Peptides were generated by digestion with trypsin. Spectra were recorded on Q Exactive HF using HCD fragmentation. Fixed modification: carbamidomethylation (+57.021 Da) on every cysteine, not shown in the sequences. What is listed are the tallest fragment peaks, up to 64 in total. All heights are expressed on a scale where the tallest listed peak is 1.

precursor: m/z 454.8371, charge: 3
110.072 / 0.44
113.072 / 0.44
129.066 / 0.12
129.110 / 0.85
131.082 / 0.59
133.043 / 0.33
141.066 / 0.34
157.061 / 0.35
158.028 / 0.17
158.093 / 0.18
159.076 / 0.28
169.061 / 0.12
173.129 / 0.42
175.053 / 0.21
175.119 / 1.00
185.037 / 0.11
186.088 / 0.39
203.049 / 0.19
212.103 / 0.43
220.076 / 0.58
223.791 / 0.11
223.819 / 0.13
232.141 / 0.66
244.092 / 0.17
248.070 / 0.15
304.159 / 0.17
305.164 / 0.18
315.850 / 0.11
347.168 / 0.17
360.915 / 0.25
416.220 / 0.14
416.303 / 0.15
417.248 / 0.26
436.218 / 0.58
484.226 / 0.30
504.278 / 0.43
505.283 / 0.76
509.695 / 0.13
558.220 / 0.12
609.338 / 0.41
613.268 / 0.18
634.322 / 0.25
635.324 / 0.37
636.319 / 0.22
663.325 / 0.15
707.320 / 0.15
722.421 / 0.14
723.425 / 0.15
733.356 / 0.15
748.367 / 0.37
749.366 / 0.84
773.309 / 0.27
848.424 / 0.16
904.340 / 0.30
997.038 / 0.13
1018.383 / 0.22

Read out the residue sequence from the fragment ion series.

Precursor record: m/z 454.8371 | charge 3+ | neutral mass 1361.489 Da.

y ions in order from the C-terminus, measured from water plus a proton (19.018):
y1 175.119: +156.101 = R
y2 232.141: +57.022 = G
y3 347.168: +115.027 = D
y4 484.226: +137.058 = H
y5 613.268: +129.042 = E
y6 773.309: +160.041 = C(+57.02)
y7 904.340: +131.031 = M
y8 1018.383: +114.043 = N
Delta (MH+ - last y): 344.11 = an unresolved gap

That gives <344.11>NMCEHDGR; these steps do not settle the rest.

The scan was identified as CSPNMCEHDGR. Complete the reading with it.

344.11 Da is C(+57.02)SP, whose residues add up to 344.115.
The peptide's calculated mass is 1361.491 Da.

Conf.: near certain, 99%
Fragment assignments: 175.119 (y1), 232.141 (y2), 347.168 (y3), 484.226 (y4), 613.268 (y5), 773.309 (y6), 904.340 (y7), 1018.383 (y8), 509.695 (y8(2+)), 558.220 (y9(2+)), 248.070 (b2), 158.093 (y1-NH3), 133.043 (a1), 220.076 (a2), 110.072 (H immonium)